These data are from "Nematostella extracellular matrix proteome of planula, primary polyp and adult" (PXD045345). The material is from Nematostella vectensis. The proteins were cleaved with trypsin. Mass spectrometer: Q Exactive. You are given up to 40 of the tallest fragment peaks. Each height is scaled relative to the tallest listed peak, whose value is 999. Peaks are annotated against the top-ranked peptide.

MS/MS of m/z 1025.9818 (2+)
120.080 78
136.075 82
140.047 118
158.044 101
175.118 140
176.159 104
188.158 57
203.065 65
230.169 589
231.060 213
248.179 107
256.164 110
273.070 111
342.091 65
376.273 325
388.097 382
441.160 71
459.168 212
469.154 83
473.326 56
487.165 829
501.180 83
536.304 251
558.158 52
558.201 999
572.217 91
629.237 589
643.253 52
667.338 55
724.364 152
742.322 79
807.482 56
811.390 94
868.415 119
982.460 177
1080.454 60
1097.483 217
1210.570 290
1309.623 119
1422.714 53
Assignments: 376.27 is y1 +K(+229.16) | 536.30 is y2 +C(+57.02) | 667.34 is y3 +M | 724.36 is y4 +G | 811.39 is y5 +S | 868.42 is y6 +G | 982.46 is y7 +N | 1097.48 is y8 +D | 1210.57 is y9 +I | 1422.71 is y11 +LV | 158.04 is b1 +(+42.01)-D | 273.07 is b2 +D | 388.10 is b3 +D | 487.17 is b4 +V | 558.20 is b5 +A | 629.24 is b6 +A | 742.32 is b7 +L | 1080.45 is y8-NH3 | 469.15 is b4-H2O | 459.17 is a4 | 203.07 is int(DD-CO) | 231.06 is int(DD) | 256.16 is int(AAL) | 230.17 is whole tag
Sequence: (+42.01)-DDDVAALVIDNGSGMC(+57.02)K(+229.16) (prob. 0.99)
Modified residues: acetylation on the N-terminus, carbamidomethylation on C16 and a TMT 6/10/11-plex tag on K17; Mass error: -2.9 ppm; Intensity explained: 82%; Source protein: Uncharacterized protein (NEMVEDRAFT_v1g242065, A7S0V7); Location: 2-18; Species: Nematostella vectensis; Residues whose order the peaks leave open: none